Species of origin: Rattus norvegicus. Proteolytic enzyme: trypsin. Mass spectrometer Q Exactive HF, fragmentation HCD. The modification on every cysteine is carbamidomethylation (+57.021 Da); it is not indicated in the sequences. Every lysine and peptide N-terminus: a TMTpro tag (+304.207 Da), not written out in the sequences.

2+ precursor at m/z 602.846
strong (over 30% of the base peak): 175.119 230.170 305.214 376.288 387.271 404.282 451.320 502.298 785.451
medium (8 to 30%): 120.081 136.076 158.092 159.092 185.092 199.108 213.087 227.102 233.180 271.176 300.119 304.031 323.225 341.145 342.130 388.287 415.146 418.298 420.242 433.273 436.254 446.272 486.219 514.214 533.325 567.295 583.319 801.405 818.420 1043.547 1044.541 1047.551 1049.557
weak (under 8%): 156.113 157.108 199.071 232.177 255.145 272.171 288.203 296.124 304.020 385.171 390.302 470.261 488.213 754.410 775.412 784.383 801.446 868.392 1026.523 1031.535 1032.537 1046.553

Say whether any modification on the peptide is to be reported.
No modifications to list.

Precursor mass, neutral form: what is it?
The neutral mass is 1203.677 Da, from (m/z − 1.00728) × 2.

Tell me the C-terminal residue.
Arginine [R].

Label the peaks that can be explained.
y1 175.119, y2 288.203, y3 387.271, y4 502.298, y7 801.405, b1 404.282, b5 818.420, y1-H2O 157.108, y1-NH3 158.092, y2-NH3 271.176, y7-NH3 784.383, a1 376.288, int PSD 300.119, int PSDD 415.146, int PSDDV 514.214, cleaved tag 305.214

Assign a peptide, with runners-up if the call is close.
VPSDDVLR
Probability correct: 0.98

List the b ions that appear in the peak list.
b1 and b5.

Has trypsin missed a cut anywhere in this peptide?
Zero.

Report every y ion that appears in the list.
y1, y2, y3, y4 and y7.